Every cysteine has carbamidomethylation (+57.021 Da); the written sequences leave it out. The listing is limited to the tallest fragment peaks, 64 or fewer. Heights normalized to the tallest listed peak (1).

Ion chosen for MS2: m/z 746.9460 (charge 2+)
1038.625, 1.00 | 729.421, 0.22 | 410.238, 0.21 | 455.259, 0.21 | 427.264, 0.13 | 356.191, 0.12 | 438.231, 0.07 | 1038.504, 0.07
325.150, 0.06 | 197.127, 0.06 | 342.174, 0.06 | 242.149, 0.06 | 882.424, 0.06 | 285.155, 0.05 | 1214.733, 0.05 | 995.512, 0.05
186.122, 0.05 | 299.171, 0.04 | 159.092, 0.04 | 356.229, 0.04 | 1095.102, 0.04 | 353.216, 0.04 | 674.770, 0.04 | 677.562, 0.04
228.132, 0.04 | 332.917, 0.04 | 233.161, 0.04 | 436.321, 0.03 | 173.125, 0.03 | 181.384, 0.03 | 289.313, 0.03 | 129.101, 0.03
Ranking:
#1 AGLNVPVIPASSVLR (strong, 90%)
Modified residues: none | Calculated monoisotopic mass: 1491.8773 Da | Mass error: +0.1 ppm | Share of listed intensity explained: 70% | Backbone bonds with an ion: 4 of 14 | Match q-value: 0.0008
Assignments: 729.421 is y7+; 1038.625 is y10+; 242.149 is b3+; 356.191 is b4+; 455.259 is b5+; 438.231 is b5-NH3+; 427.264 is a5+; 197.127 is internal VP; 228.132 is internal LN; 285.155 is internal GLN; 410.238 is internal NVPV

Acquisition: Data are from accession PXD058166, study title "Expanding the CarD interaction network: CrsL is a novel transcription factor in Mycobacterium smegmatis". The sample under study is from Mycolicibacterium smegmatis. Recorded for this sample: material: cells; genotype: CarD-FLAG; treatment: anhydrotetracycline induction; dose: 1 ng/mL anhydrotetracycline; time: stationary phase (24 h); medium: Middlebrook 7H9 with 0.2% glycerol and 0.05% Tween 80; extract: anti-FLAG immunoprecipitation eluate. Proteins were subjected to digestion with trypsin. For these measurements the instrument was Orbitrap Fusion Lumos and fragmentation was done by HCD.